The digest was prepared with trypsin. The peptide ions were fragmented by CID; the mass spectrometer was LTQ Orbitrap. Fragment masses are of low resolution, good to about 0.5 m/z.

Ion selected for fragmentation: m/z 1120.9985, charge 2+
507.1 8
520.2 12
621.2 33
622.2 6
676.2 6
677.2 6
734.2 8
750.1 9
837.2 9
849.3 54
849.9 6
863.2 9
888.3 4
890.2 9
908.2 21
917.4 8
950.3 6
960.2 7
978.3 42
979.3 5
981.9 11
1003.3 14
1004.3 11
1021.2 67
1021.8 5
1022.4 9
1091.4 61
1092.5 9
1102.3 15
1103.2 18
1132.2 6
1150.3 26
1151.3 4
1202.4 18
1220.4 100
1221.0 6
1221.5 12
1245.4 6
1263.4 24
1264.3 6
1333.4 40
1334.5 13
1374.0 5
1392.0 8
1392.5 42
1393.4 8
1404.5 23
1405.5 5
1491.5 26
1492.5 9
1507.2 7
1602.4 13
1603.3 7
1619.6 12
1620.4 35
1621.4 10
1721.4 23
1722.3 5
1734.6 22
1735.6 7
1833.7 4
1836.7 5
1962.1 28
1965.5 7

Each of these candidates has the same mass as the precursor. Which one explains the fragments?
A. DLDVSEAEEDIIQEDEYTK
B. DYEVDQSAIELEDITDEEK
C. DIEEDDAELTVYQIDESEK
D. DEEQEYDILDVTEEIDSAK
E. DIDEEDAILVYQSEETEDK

It's B: DYEVDQSAIELEDITDEEK.

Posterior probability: 99%
What each peak is:
ion	m/z
y4	520.2
y5	621.2
y6	734.2
y7	849.3
y8	978.3
y9	1091.4
y10	1220.4
y11	1333.4
y12	1404.5
y13	1491.5
y14	1619.6
y15	1734.6
y16	1833.7
y16 2+	917.4
y17 2+	981.9
b4	507.1
b6	750.1
b7	837.2
b8	908.2
b9	1021.2
b10	1150.3
b11	1263.4
b12	1392.5
b14	1620.4
b16	1836.7
y8-H2O	960.2
y10-H2O	1202.4
b8-H2O	890.2
b9-H2O	1003.3
b10-H2O	1132.2
b11-H2O	1245.4
y8 isotope	979.3
b9-H2O isotope	1004.3
y9 isotope	1092.5
b10 isotope	1151.3
b11 isotope	1264.3
y11 isotope	1334.5
b12 isotope	1393.4
y12 isotope	1405.5
y13 isotope	1492.5
b14 isotope	1621.4
y15 isotope	1735.6